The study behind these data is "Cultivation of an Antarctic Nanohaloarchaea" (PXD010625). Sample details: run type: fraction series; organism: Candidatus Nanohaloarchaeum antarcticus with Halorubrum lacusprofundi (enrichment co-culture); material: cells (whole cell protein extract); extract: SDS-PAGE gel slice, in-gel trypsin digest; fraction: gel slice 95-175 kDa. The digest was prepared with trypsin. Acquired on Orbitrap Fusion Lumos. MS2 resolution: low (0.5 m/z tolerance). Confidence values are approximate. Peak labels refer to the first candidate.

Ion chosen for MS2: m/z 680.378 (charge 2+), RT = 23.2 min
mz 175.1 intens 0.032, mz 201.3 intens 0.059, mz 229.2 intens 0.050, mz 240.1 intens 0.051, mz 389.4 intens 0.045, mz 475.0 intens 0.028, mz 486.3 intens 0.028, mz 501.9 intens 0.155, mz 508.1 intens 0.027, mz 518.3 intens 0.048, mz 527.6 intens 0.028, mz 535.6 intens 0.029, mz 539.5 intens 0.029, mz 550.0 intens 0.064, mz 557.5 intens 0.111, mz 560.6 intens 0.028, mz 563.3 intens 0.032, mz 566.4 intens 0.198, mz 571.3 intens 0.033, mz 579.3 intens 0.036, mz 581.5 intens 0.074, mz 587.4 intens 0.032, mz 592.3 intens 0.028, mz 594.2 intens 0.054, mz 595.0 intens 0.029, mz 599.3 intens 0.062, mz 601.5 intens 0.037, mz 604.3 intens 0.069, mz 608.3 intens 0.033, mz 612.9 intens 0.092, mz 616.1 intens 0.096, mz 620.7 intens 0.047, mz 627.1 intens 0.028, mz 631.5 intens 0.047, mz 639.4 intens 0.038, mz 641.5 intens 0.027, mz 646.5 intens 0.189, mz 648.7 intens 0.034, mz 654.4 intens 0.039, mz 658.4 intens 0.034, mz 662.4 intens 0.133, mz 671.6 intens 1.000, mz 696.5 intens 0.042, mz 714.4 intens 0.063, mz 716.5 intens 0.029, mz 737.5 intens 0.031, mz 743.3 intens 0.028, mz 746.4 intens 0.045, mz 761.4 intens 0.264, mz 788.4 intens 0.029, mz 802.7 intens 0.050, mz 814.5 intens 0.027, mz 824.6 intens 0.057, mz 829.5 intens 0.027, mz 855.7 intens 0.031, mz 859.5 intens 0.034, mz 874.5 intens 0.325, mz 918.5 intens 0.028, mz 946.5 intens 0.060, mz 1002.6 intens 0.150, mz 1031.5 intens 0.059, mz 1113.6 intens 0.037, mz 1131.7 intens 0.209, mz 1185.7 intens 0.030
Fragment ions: y1 at 175.1; a2 at 201.3; b2 at 229.2; y3 at 389.4; b4 at 486.3; y8++ at 501.9; y4 at 518.3; y9-H2O++ at 557.5; y9++ at 566.4; b5 at 599.3; y10++ at 616.1; y5 at 646.5; precursor-H2O++ at 671.6; b6-H2O at 696.5; b6 at 714.4; y6 at 761.4; a7 at 814.5; y7 at 874.5; y8 at 1002.6; y9-H2O at 1113.6; y9 at 1131.7; b10 at 1185.7
Plausible peptides: {"EVEKLDKEITR": 0.99}
Calculated monoisotopic mass: 1358.7405 Da | Intensity explained: 65% | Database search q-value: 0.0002 | Residues whose order the peaks leave open: I9-T10